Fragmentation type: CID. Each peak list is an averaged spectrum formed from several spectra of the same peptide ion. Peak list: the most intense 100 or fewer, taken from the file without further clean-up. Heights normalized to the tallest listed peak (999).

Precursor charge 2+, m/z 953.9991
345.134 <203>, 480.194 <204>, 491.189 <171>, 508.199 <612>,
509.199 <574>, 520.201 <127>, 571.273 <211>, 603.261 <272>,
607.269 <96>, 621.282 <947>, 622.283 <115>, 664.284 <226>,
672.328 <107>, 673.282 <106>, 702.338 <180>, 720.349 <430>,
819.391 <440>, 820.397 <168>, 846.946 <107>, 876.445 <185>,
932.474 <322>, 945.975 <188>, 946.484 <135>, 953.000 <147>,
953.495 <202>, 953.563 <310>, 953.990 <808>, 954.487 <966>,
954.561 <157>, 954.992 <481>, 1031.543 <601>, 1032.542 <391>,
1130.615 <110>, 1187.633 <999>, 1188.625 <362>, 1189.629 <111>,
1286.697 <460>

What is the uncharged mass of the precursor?
It comes to 1905.984 Da, via (m/z − 1.00728) × 2.

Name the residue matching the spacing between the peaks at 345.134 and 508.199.
For a gap of 163.065, the match is tyrosine (Y), with residue mass 163.063.

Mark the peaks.
571.273 = y5 | 672.328 = y6 | 819.391 = y7 | 932.474 = y8 | 1031.543 = y9 | 1130.615 = y10 | 1187.633 = y11 | 1286.697 = y12 | 345.134 = b3 | 508.199 = b4 | 621.282 = b5 | 720.349 = b6 | 876.445 = b8 | 702.338 = b6-H2O | 953.990 = parent++ | 622.283 = b5 isotope | 820.397 = y7 isotope | 954.487 = parent++ isotope | 954.992 = parent++ 2nd isotope | 1032.542 = y9 isotope | 1188.625 = y11 isotope | 1189.629 = y11 2nd isotope

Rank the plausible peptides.
* NTEYIVGVVIFTGHETK - very high, 99%

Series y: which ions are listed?
y5, y6, y7, y8, y9, y10, y11 and y12.

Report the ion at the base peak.
The peak at m/z 1187.633 is the ion y11, which here means the last 11 residues (GVVIFTGHETK), charge 1+.

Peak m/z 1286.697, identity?
The peak at m/z 1286.697 belongs to y12, i.e. the last 12 residues (VGVVIFTGHETK), charge 1+.

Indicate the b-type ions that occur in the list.
b3, b4, b5, b6 and b8.